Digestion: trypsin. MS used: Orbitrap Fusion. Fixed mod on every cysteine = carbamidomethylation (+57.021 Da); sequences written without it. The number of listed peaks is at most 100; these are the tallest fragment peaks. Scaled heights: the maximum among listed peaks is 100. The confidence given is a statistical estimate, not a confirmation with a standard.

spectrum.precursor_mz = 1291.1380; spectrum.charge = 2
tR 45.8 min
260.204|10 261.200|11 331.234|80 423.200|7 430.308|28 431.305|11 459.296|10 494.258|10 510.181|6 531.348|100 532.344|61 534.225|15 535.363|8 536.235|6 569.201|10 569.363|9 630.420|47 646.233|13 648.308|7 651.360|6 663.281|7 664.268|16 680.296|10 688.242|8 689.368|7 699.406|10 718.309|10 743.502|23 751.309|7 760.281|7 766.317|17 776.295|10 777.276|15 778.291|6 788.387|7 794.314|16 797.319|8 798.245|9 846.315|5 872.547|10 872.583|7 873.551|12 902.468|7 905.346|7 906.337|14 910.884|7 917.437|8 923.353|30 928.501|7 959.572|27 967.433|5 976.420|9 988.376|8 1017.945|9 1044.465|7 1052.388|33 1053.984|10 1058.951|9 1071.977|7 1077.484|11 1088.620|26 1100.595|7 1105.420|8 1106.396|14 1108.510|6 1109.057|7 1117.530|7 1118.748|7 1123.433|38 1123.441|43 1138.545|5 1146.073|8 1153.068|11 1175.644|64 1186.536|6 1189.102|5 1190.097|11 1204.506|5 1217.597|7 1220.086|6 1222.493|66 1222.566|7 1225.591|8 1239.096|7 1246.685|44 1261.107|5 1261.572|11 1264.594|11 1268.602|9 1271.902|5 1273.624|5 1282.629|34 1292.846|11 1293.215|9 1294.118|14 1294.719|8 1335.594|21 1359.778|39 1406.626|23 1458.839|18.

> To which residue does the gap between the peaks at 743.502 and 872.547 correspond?
The interval measures 129.045 and matches glutamate (E), residue mass 129.043.

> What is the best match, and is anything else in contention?
FGSNQEMEEAVLASESELVTVALK [99%]

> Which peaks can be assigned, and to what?
331.234 [y3], 430.308 [y4], 531.348 [y5], 630.420 [y6], 743.502 [y7], 872.547 [y8], 959.572 [y9], 1088.620 [y10], 1175.644 [y11], 1246.685 [y12], 1359.778 [y13], 1458.839 [y14], 1189.102 [y22(2+)], 1217.597 [y23(2+)], 534.225 [b5], 663.281 [b6], 794.314 [b7], 923.353 [b8], 1052.388 [b9], 1123.433 [b10], 1222.493 [b11], 1335.594 [b12], 1406.626 [b13], 776.295 [b7-18], 777.276 [b7-17], 905.346 [b8-18], 906.337 [b8-17], 1105.420 [b10-18], 1106.396 [b10-17], 1204.506 [b11-18], 766.317 [a7], 1282.629 [precursor-17(2+)]